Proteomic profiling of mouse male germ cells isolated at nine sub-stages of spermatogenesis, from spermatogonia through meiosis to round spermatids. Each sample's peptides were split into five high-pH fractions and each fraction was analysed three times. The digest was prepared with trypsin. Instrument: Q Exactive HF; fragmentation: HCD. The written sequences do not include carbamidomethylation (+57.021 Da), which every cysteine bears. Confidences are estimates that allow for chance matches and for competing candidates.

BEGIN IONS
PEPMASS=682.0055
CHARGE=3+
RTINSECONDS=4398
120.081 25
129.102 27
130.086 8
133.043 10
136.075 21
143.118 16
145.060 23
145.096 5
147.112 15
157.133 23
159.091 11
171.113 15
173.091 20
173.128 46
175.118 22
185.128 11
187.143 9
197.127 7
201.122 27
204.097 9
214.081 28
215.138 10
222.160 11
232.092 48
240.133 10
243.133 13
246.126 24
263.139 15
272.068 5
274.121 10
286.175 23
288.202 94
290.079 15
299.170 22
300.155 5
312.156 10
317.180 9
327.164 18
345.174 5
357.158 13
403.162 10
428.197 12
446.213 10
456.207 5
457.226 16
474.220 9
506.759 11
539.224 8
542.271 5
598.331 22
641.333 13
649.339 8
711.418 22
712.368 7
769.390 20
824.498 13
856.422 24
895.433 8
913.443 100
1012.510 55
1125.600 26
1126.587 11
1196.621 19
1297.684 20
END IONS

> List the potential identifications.
SGSLECITALVGSGAHTDLR, probability 99%

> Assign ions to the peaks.
175.118 → y1 +R
288.202 → y2 +L
641.333 → y5 +HTD
712.368 → y6 +A
769.390 → y7 +G
856.422 → y8 +S
913.443 → y9 +G
457.226 → y9 2+
1012.510 → y10 +V
506.759 → y10 2+
1125.600 → y11 +L
1196.621 → y12 +A
1297.684 → y13 +T
649.339 → y13 2+
145.060 → b2 +SG
232.092 → b3 +S
345.174 → b4 +L
474.220 → b5 +E
895.433 → y9-H2O
214.081 → b3-H2O
327.164 → b4-H2O
456.207 → b5-H2O
204.097 → a3
317.180 → a4
145.096 → int. TA-CO
157.133 → int. AL-CO
173.091 → int. TA
173.128 → int. SL-CO
185.128 → int. AL
187.143 → int. IT-CO
197.127 → int. IT-H2O
201.122 → int. SL
215.138 → int. IT
243.133 → int. LE
246.126 → int. CI-CO
272.068 → int. EC-H2O
274.121 → int. CI
286.175 → int. ITA
290.079 → int. EC
403.162 → int. LEC
133.043 → immonium C(cam)

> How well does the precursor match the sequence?
-5.3 ppm, based on a calculated m/z of 682.0091.